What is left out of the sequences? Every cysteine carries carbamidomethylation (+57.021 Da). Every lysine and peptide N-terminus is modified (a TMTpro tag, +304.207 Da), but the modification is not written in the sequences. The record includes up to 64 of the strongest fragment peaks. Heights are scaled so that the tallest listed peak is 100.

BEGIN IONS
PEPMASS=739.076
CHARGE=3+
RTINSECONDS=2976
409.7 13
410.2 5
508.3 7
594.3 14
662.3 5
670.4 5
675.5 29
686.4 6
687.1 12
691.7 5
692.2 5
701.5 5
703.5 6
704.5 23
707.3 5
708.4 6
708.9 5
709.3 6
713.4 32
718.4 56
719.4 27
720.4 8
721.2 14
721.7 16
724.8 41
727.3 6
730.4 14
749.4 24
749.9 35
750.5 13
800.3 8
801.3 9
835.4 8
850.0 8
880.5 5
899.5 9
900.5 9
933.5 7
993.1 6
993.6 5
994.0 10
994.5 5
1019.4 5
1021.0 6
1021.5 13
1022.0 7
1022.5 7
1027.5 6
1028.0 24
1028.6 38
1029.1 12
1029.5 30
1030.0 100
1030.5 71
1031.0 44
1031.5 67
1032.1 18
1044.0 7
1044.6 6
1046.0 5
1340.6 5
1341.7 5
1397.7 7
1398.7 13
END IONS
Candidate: NATARPVTAPVDTVTGQGR
Confidence: fairly high, 90%
PTMs: only the fixed ones
Molecular formula: C87[13C]7H160N28[15N]2O31
Calculated mass: 2214.2041 Da
Explained intensity: 17%
Backbone bonds with an ion: 5 of 18
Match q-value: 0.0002
Neutral mass: 2214.206 Da
Order not shown by the fragments: N1-A4, P6-V11, T13-G18
Fragment matches:
y7: 718.4
y14: 1397.7
b4: 662.3
b5²⁺ +R: 409.7
b11²⁺: 692.2
b12²⁺ +D: 749.9
b18²⁺: 1021.5
b5-NH3: 801.3
y7 isotope: 719.4

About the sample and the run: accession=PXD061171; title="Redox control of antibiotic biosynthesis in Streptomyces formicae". Species of origin: Streptomyces formicae. Sample conditions: material: whole-cell biomass; medium: SFM agar; time: 5 days growth. The protease used was trypsin. Mass spectrometer Orbitrap Eclipse, fragmentation CID. Fragment masses are of low resolution, good to about 0.5 m/z.